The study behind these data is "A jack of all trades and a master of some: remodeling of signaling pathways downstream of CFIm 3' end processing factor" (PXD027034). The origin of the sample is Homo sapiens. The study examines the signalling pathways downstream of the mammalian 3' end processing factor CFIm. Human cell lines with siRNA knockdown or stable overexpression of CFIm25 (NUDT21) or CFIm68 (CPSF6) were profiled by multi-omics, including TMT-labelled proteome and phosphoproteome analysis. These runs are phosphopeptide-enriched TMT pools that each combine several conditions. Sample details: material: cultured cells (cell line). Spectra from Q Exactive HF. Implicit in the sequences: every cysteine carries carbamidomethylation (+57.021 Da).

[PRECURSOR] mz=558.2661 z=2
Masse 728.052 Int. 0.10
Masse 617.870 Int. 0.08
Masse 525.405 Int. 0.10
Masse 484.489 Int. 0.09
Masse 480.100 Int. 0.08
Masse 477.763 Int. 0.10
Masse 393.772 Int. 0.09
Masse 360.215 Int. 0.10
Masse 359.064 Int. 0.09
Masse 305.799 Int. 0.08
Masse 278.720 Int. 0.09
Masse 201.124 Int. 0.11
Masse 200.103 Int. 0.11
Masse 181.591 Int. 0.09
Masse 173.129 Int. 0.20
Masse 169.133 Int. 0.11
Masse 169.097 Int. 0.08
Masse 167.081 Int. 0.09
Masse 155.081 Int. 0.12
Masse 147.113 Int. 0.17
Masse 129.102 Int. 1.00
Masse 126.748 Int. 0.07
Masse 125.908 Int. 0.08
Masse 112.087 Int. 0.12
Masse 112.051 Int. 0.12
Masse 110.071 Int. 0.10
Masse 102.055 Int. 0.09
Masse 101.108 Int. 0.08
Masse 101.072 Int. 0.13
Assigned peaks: no assignments
Candidate: not identified
Observed mass: 1114.518 Da